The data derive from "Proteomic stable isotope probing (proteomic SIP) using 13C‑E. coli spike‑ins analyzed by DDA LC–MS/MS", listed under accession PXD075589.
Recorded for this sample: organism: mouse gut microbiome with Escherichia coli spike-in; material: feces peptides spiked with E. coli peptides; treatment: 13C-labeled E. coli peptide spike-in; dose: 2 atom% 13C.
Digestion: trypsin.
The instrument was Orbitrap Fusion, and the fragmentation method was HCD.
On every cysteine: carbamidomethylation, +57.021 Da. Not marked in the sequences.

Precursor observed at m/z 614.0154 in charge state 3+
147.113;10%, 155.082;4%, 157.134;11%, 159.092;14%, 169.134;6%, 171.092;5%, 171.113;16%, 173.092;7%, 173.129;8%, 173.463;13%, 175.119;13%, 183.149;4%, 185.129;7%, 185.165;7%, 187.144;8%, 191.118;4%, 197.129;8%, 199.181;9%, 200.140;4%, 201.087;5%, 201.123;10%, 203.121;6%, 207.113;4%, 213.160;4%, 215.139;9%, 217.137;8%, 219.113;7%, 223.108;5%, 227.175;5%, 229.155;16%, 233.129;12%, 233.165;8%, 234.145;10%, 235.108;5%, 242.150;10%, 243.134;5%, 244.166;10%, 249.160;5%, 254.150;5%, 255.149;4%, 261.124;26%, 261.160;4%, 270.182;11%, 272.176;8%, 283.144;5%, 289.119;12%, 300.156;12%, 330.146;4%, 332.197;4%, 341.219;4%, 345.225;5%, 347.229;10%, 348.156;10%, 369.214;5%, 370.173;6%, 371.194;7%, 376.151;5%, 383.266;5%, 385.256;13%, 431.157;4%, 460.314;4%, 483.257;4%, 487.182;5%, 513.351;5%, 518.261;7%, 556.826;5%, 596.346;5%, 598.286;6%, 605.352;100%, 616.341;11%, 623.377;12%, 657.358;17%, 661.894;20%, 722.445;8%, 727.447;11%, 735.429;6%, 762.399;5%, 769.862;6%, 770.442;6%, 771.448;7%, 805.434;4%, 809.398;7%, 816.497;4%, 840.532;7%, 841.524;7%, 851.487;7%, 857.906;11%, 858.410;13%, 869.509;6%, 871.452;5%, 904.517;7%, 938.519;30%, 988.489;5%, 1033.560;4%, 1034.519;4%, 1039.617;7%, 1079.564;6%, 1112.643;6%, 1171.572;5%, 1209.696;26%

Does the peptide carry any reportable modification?
No, there is none to report.

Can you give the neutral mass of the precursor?
The calculation (m/z − 1.00728) × 3 returns 1839.024 Da.

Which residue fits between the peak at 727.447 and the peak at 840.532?
Delta = 113.085; match: leucine or isoleucine (L/I) (residue mass 113.084).

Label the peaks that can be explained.
b2+ = 171.113, y1+ = 175.119, b3+ = 300.156, internal EAF-H2O = 330.146, internal AFL = 332.197, internal EAF = 348.156, internal PGSQ = 370.173, b4+ = 371.194, y3+ = 385.256, internal PGSQI = 483.257, y4+ = 513.351, b5+ = 518.261, y10++ = 556.826, y11-H2O++ = 596.346, internal PGSQID = 598.286, y11++ = 605.352, y12++ = 661.894, y6+ = 727.447, y13++ = 735.429, y7+ = 840.532, y10+ = 1112.643, y11+ = 1209.696

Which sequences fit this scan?
GIEAFLPGSQIDVKPIR
Estimated confidence: 99%
Competing matches: -

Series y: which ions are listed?
y1, y3, y4, y6, y7, y10, y11, y12 and y13.

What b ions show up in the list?
b2, b3, b4 and b5.